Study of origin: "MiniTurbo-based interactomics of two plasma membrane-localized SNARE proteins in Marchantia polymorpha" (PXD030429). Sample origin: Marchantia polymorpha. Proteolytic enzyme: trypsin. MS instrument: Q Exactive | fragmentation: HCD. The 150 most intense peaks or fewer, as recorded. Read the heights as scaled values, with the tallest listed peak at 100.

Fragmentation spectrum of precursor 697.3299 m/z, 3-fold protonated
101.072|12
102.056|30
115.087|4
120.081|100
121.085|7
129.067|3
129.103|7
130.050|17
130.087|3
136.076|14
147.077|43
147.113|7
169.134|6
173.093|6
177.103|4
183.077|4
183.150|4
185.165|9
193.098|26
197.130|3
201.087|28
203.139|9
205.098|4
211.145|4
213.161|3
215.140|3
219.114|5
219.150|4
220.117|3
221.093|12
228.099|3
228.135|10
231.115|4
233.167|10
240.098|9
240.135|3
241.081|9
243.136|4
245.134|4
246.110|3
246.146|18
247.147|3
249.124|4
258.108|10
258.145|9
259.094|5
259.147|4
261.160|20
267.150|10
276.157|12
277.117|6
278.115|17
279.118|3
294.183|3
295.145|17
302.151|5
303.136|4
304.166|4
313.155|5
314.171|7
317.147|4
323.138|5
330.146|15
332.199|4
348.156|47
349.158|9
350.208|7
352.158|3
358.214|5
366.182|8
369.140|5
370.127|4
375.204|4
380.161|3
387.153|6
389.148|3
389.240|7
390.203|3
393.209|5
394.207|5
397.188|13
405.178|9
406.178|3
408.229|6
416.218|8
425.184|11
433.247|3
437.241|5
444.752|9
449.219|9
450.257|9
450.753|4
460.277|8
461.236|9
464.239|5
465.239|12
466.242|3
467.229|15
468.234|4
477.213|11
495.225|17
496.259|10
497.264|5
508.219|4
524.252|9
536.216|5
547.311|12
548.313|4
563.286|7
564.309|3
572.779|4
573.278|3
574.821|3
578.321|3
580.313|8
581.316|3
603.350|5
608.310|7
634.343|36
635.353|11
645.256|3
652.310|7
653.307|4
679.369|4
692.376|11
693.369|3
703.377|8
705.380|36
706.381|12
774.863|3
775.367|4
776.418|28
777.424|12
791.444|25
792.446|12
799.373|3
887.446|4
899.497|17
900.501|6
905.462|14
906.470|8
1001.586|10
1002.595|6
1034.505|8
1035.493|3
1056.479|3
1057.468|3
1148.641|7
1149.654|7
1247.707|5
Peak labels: immonium F (120.081), y_6 (634.343), y_7 (705.380), immonium E (102.056), y_8 (776.418), a_2 (193.098), b_3 (278.115), int. YGFV (467.229), y_9 (905.462), immonium Y (136.076), a_4 (397.188), b_2 (221.093), y_7 13C (706.381), immonium Q (101.072), y_8 13C (777.424), y_5 (547.311), y_2 (276.157), y_6 13C (635.353), b_4 (425.184), a_5 (496.259), y_2-H2O (258.145), int. QFE (405.178), b_5 (524.252), y_9 13C (906.470), y_10 (1034.505), y_4 (460.277), y_1-H2O (129.103), y_3 (389.240), b_6 (652.310), y_1 (147.113), int. AIE (314.171), immonium F 13C (121.085), int. EQE (387.153), a_5 13C (497.264), int. EQE-H2O (369.140), int. FVQ (375.204), y_5 13C (548.313), y_9-H2O (887.446), y_11-H2O 2+ (572.779), int. GFV (304.166), int. AASS (317.147), y_2-H2O 13C (259.147), b_6 13C (653.307), int. YGFV 13C (468.234), y_14-H2O 2+ 13C (775.367), b_7 (799.373), y_1-NH3 (130.087), b_9 (1056.479), int. ASS-H2O (228.099), y_11-H2O 2+ 13C (573.278), int. ASS (246.110), int. QFE 13C (406.178), y_14-H2O 2+ (774.863), b_3 13C (279.118)
Suggested sequence: GYGFVQFEQEEAASSAIEK
Assignment confidence: confident, 99%
Not ruled out: none
Calculated mass: 2088.9640 Da; Precursor error: +1.8 ppm; Order taken from the database: G1-Y2, E8-Q9